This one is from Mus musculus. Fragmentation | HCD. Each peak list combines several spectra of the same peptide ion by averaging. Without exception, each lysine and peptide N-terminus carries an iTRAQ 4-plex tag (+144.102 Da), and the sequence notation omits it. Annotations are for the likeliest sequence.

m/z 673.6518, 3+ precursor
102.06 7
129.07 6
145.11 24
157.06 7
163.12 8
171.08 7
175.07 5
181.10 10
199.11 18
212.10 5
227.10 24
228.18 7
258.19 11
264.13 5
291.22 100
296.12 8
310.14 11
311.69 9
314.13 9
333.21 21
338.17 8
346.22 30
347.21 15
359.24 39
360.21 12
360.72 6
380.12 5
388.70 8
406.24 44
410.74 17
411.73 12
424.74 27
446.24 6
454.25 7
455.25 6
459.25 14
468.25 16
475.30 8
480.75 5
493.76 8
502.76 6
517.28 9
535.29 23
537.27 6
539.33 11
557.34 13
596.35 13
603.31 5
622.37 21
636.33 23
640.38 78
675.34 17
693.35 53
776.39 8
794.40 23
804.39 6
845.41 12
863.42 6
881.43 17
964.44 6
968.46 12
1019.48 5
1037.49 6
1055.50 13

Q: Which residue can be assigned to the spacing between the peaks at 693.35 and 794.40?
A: The gap equals 101.05 and corresponds to threonine (T), which has a residue mass of 101.05.

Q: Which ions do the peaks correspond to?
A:
291.22  y1
406.24  y2
535.29  y3
636.33  y4
693.35  y5
794.40  y6
881.43  y7
968.46  y8
1055.50  y9
258.19  b1
359.24  b2
557.34  b4
964.44  b7
517.28  y3-H2O
675.34  y5-H2O
338.17  y5-H2O^2
776.39  y6-H2O
388.70  y6-H2O^2
863.42  y7-H2O
1037.49  y9-H2O
539.33  b4-H2O
640.38  b5-H3PO4
157.06  SS-H2O internal
175.07  SS internal
181.10  TP-H2O internal
199.11  TP internal
227.10  PE internal
296.12  PES-H2O internal
314.13  PES internal
380.12  PTT[Phospho] internal
102.06  Imm-E
145.11  cleaved tag

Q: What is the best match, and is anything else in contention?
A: LTPTT[Phospho]PESSSTGTEDK 95%

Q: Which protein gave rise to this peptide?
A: Sequestosome-1 (Sqstm1, Q64337), residues 268 to 283.

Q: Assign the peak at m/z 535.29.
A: Ion y3 is the peak at m/z 535.29: the last 3 residues (EDK), charge 1+.